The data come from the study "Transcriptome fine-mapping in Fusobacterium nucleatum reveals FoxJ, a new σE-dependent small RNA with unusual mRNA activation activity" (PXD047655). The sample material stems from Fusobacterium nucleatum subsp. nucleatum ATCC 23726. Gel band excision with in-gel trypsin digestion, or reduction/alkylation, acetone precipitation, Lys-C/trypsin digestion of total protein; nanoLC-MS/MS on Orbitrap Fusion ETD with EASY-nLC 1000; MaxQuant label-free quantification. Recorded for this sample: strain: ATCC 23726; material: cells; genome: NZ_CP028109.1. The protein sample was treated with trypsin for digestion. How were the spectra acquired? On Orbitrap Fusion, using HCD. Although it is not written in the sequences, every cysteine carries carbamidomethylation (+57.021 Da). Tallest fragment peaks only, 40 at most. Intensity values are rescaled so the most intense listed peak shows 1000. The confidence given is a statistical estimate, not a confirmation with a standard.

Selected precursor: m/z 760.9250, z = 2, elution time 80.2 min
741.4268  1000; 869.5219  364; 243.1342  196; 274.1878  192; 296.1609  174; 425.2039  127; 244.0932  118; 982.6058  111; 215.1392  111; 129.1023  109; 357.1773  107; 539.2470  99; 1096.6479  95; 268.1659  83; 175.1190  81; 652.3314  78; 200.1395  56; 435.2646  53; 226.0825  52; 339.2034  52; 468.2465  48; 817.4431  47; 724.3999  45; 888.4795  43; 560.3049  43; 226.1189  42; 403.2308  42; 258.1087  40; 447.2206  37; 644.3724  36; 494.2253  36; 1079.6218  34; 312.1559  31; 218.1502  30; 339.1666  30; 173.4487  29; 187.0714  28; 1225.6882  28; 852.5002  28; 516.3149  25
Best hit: (-17.03)-QALENIKPQIEVR (very strong)
PTMs: cyclisation to pyroglutamate on the N-terminus; Elemental formula: C67H113N19O21; Calculated monoisotopic mass: 1519.8358 Da; Precursor mass error: -0.3 ppm; Matched intensity: 79%; Bonds covered: 10 of 12; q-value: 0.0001; From protein: Small ribosomal subunit protein uS7 (rpsG, Q8RIM0); Residues: 64-76; Taxon: Fusobacterium nucleatum; Stretches of unproven order: Q1-L3
Fragment annotation:
- y1, 175.12
- internal-EN-H2O, 226.08
- internal-PQ, 226.12
- internal-EN, 244.09
- a3, 268.17
- y2, 274.19
- b3, 296.16
- internal-LEN-H2O, 339.17
- internal-PQI, 339.20
- internal-LEN, 357.18
- y3, 403.23
- b4, 425.20
- y7^2, 435.26
- internal-PQIE, 468.25
- y4, 516.31
- b5, 539.25
- y5, 644.37
- b6, 652.33
- y6-NH3, 724.40
- y6, 741.43
- y7-NH3, 852.50
- y7, 869.52
- y8, 982.61
- y9-NH3, 1079.62
- y9, 1096.65
- y10, 1225.69
Looks chimeric with: IEAGEMAGTVLNDAK/2 at m/z 759.88, with y2 218.15, b2 243.13, y4 447.22, y5 560.30, y8 817.44, y9 888.48